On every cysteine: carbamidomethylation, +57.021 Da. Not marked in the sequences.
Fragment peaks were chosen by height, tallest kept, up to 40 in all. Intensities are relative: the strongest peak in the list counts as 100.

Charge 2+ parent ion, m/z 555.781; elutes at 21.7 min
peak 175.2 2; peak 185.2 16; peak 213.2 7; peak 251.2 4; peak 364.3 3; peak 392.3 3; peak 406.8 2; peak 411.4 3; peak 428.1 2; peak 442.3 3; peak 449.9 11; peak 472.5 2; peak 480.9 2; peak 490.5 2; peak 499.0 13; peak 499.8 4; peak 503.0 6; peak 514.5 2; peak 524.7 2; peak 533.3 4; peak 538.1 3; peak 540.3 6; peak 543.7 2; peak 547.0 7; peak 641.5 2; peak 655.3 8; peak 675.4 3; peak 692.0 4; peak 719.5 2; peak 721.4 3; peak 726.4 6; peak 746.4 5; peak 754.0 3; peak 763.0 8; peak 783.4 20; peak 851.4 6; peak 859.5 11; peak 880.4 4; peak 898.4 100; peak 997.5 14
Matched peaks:
y_8	898.4
y_7	783.4
a_2	185.2
y_9	997.5
y_9^2	499.0
y_8^2	449.9
y_5	655.3
b_2	213.2
prec-H2O^2	547.0
y_4	540.3
y_6	726.4
y_8-H2O	880.4
y_7^2	392.3
y_3	411.4
y_1	175.2
First choice: IVDGADEVHR
Probability correct: 0.70
Other candidates: LVDGADEVHR (confidence 0.25)
These differ only by I and L, which have the same mass.

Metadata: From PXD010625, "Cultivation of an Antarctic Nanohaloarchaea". Recorded for this sample: run type: fraction series; organism: Candidatus Nanohaloarchaeum antarcticus with Halorubrum lacusprofundi (enrichment co-culture); material: cells (whole cell protein extract); extract: SDS-PAGE gel slice, in-gel trypsin digest; fraction: gel slice below 52 kDa. Peptides were produced with trypsin as the protease. Instrument used: Orbitrap Fusion Lumos. Fragments were measured at unit resolution, so match them within 0.5 m/z.